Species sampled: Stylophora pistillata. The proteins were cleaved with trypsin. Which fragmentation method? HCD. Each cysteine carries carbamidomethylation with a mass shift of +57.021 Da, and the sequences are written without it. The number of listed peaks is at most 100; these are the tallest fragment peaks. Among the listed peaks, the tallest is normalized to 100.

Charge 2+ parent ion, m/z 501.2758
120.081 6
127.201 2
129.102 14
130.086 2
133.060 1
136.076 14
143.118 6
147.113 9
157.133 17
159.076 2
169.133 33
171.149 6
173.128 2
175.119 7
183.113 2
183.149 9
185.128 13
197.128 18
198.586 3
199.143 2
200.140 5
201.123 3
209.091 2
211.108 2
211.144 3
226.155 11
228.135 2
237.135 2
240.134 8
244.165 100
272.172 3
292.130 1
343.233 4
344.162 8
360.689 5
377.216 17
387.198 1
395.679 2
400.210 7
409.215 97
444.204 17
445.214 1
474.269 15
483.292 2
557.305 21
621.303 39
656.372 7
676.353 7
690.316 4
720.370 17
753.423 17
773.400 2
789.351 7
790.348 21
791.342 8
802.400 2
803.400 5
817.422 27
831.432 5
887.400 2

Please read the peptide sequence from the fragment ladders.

Precursor m/z = 501.2758, charge = 2+, neutral mass = 1000.537 Da.

y ladder as read from the C-terminus, with water plus a proton (19.018) as the base:
y1 175.119: +156.101 = R
y2 272.172: +97.053 = P
y4 474.269: +202.097 = perhaps A + M, or T + T (order unknown)
y5 621.303: +147.034 = M(+15.99)
y6 720.370: +99.067 = V
y7 817.422: +97.052 = P
Interval from the last y ion to the full peptide (MH+): 184.12 = perhaps A + L/I (order unknown)

Combined: [gap 184.12]PVM[+15.9949][gap 202.097]PR. These steps give only the mass of each gap.

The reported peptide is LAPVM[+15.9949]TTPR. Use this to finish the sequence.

184.12: LA, 184.121 by calculation
202.097: TT, 202.095 by calculation
Calculated mass 1000.538 Da; observed 1000.537 Da.

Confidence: 99%
Peak assignments: 175.119 -> y1; 272.172 -> y2; 474.269 -> y4; 621.303 -> y5; 720.370 -> y6; 360.689 -> y6²⁺; 817.422 -> y7; 409.215 -> y7²⁺; 185.128 -> b2; 557.305 -> y5-CH4SO; 656.372 -> y6-CH4SO; 753.423 -> y7-CH4SO; 377.216 -> y7-CH4SO²⁺; 400.210 -> y7-H2O²⁺; 157.133 -> a2; 344.162 -> int. PVM[+15.9949]; 445.214 -> int. PVM[+15.9949]T